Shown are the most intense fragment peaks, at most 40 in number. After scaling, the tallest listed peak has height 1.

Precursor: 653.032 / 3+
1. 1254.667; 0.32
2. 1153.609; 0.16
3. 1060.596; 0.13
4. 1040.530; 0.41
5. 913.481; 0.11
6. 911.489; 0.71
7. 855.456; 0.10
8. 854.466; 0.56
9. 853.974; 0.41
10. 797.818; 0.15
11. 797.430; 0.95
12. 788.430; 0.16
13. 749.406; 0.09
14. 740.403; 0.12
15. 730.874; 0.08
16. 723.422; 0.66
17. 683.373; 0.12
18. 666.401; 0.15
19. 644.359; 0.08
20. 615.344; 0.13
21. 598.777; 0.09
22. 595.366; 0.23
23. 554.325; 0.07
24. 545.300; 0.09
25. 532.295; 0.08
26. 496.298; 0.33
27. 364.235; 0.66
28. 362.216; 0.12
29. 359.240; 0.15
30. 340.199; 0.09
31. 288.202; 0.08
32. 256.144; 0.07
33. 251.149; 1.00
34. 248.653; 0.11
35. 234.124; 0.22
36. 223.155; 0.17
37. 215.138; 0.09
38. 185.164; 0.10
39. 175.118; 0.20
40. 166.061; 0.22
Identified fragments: y1 at 175.118; y2 at 288.202; y3 at 359.240; y4 at 496.298; y4^2 at 248.653; y5 at 595.366; y6 at 666.401; y7 at 723.422; y7^2 at 362.216; y8 at 854.466; y9 at 911.489; y10 at 1040.530; y11 at 1153.609; y12 at 1254.667; y14^2 at 797.430; y15^2 at 853.974; b2 at 251.149; b3 at 364.235; y14-18^2 at 788.430; a2 at 223.155; int TL at 215.138; int PK(gg) at 340.199; int LPK(gg)T at 554.325; int PK(gg)TLE at 683.373
Peptide: IHLPK(gg)TLEGMGAVHALR
Match confidence: 99%
Monoisotopic mass: 1956.0727 Da | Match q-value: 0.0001 | Protein match: Titin (Ttn, A2ASS6) | Position in protein: 32814-32830 | Order taken from the database: I1-H2, P4-K5

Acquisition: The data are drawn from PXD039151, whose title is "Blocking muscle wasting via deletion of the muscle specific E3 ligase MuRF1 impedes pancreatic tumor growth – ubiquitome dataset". Source organism: Mus musculus. Recorded for this sample: material: tibialis anterior muscle (pooled); extract: diGly (K-ε-GG) ubiquitin remnant peptide enrichment. Cleavage enzyme: trypsin. Tandem mass spectra were obtained on Orbitrap Fusion Lumos by means of HCD fragmentation.